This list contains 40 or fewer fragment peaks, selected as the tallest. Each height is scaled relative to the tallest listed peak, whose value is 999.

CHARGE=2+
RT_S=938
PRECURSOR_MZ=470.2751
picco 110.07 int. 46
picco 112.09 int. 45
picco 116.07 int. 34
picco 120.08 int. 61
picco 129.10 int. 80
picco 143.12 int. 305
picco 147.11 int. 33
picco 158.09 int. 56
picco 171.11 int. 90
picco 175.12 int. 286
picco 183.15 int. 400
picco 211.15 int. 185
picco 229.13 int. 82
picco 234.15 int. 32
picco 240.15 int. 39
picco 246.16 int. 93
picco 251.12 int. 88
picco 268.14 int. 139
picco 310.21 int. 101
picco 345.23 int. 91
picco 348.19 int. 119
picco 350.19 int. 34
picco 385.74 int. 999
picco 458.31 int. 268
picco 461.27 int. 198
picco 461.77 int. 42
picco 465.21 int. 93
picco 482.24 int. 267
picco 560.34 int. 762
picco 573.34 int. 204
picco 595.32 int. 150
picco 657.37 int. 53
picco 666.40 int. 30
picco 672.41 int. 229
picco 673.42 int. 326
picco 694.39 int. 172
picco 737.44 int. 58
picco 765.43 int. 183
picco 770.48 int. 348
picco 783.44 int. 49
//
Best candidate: (-17.03)-QRVDLVAR [confident, 99%]
Mods: cyclisation to pyroglutamate on the N-terminus
Cleavages seen: 6 of 7
Precursor neutral mass: 938.536 Da
Peak identities: [(112.09, "R-NH3 immonium"), (158.09, "y(1)-NH3+"), (175.12, "y(1)+"), (229.13, "y(2)-NH3+"), (240.15, "a(2)+"), (246.16, "y(2)+"), (251.12, "b(2)-NH3+"), (268.14, "b(2)+"), (345.23, "y(3)+"), (350.19, "b(3)-NH3+"), (458.31, "y(4)+"), (461.27, "prec-H2O++"), (465.21, "b(4)-NH3+"), (482.24, "b(4)+"), (573.34, "y(5)+"), (595.32, "b(5)+"), (666.40, "a(6)+"), (672.41, "y(6)+"), (694.39, "b(6)+"), (737.44, "a(7)+"), (765.43, "b(7)+")]
Likely also present: AVPIVINSK [z=2] - y(1)+ 147.11, b(2)+ 171.11, y(2)+ 234.15, y(3)+ 348.19, y(5)+ 560.34, y(6)+ 673.42, y(7)+ 770.48

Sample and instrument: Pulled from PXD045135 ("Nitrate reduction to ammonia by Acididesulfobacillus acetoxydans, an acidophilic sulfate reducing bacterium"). organism=Acididesulfobacillus acetoxydans. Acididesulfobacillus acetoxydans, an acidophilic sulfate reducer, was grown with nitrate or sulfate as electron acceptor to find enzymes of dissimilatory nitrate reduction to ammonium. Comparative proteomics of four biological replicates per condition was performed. Peptides were generated by digestion with trypsin. Instrument and fragmentation method: Orbitrap Exploris 480, HCD.